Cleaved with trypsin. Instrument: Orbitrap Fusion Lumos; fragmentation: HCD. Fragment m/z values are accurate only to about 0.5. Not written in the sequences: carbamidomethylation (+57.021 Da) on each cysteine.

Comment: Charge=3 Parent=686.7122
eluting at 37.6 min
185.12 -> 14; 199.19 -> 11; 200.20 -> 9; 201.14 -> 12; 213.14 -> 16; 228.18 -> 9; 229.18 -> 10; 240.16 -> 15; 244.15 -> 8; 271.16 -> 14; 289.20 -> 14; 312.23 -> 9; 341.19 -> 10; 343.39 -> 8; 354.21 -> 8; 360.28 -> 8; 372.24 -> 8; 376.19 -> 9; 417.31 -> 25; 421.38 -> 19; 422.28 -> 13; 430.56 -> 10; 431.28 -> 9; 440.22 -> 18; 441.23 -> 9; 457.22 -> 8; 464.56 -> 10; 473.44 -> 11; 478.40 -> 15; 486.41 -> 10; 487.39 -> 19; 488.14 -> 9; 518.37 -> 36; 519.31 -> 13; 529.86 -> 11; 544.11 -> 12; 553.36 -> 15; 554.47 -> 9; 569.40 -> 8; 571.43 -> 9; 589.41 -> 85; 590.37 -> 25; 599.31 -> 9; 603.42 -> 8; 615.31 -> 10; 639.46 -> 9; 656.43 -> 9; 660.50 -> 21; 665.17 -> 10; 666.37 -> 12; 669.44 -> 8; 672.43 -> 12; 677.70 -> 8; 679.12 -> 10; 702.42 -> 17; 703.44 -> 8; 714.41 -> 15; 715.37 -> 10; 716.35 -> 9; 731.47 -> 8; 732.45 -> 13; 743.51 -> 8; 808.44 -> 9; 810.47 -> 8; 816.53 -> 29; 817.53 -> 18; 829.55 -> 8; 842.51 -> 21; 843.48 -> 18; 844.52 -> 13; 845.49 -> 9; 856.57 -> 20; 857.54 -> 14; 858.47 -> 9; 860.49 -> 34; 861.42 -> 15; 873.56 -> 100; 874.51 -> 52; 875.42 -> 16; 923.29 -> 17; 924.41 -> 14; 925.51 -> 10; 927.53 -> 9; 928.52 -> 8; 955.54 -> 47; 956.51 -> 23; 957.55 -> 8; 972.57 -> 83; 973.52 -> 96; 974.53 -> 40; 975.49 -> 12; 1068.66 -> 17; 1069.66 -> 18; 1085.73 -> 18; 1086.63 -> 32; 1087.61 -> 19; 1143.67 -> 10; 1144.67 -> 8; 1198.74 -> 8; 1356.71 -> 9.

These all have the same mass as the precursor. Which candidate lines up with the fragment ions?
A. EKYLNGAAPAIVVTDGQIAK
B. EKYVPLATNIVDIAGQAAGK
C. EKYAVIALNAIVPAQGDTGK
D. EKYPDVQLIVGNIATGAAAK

Option: D; peptide: EKYPDVQLIVGNIATGAAAK. The b and y ions that match come to 5 for A, 8 for B, 4 for C and 23 for D.

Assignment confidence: firm, 99%
Identified fragments:
240.16,b(2)-H2O+
289.20,y(3)+
360.28,y(4)+
417.31,y(5)+
518.37,y(6)+ or b(4)+
571.43,y(7)-H2O+
589.41,y(7)+
590.37,y(7)+ 13C
615.31,b(5)-H2O+
679.12,b(12)++
702.42,y(8)+
703.44,y(8)+ 13C
714.41,b(6)-H2O+
732.45,b(6)+
810.47,y(17)-H2O++
816.53,y(9)+
817.53,y(9)+ 13C
842.51,b(7)-H2O+
860.49,b(7)+
861.42,b(7)+ 13C
873.56,y(10)+
874.51,y(10)+ 13C
955.54,b(8)-H2O+ or y(11)-NH3+
972.57,y(11)+
973.52,b(8)+
974.53,b(8)+ 13C
1068.66,b(9)-H2O+ or y(12)-NH3+
1069.66,b(9)-NH3+
1085.73,y(12)+
1086.63,b(9)+
1087.61,b(9)+ 13C
1198.74,y(13)+
1356.71,b(12)+